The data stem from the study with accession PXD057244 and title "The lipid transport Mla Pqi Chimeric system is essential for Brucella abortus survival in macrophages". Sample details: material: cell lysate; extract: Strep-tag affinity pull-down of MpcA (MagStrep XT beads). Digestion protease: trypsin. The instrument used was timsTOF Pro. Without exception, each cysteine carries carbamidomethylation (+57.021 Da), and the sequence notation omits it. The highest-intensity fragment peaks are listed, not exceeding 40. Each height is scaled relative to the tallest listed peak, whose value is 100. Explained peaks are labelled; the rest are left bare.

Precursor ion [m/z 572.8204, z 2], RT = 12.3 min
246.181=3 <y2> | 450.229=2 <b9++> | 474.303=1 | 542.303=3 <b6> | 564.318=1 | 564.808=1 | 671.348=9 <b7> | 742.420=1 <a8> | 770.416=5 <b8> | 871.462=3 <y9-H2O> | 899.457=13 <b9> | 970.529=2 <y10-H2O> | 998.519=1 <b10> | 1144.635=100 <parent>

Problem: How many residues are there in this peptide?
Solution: Peptide length = 11 residues.

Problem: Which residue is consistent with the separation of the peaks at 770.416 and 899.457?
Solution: The spacing of 129.041 matches glutamate (E), whose residue mass is 129.043.

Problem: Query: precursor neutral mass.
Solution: Result 1143.626 Da; calc: (m/z − 1.00728) × 2.

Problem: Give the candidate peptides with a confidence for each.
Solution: RVGGATEVEVK
Certainty: 0.99

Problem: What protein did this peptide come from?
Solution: Chaperonin GroEL (groEL, P0CB35), residues 380 to 390.